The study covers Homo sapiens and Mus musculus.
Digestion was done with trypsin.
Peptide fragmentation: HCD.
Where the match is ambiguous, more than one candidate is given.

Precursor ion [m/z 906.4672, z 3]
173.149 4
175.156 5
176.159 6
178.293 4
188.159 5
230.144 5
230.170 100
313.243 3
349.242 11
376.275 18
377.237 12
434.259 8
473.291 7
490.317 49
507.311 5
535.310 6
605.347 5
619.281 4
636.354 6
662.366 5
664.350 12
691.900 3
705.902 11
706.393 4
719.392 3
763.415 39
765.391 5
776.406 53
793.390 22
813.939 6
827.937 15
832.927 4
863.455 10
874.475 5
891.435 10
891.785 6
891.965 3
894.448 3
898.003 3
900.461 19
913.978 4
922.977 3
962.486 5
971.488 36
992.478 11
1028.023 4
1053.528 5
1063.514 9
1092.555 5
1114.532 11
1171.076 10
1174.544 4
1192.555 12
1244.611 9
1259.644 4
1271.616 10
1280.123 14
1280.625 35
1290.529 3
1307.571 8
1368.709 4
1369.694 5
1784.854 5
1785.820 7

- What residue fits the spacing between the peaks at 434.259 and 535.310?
  A residue mass of 101.048, that of threonine (T), matches the observed gap of 101.051.

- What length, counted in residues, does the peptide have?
  A total of 19 residues.

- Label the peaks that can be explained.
  y1 = 376.275; y2 = 490.317; y3 = 605.347; y4 = 662.366; y5 = 719.392; y6 = 776.406; y7 = 891.435; y8 = 992.478; y9 = 1063.514; y10 = 1192.555; y11 = 1307.571; y12²⁺ = 832.927; y18²⁺ = 1171.076; b1 = 377.237; b2 = 434.259; b3 = 535.310; b4 = 664.350; b5 = 793.390; b7 = 1053.528; b8²⁺ = 705.902; b9²⁺ = 763.415; b10²⁺ = 827.937; b11²⁺ = 863.455; b12²⁺ = 913.978; b13²⁺ = 971.488; b17²⁺ = 1114.532; y2-NH3 = 473.291; y10-H2O = 1174.544; b13-H2O²⁺ = 962.486; a1 = 349.242; a3 = 507.311; a4 = 636.354; a5 = 765.391; precursor-H2O³⁺ = 900.461; intact tag = 230.170

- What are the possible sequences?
  [+229.1629]-FGTEELFK[+229.1629]DEATDGGGDNK[+229.1629] [secure, 99%]

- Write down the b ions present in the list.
  b1, b2, b3, b4, b5, b7, b8, b9, b10, b11, b12, b13 and b17.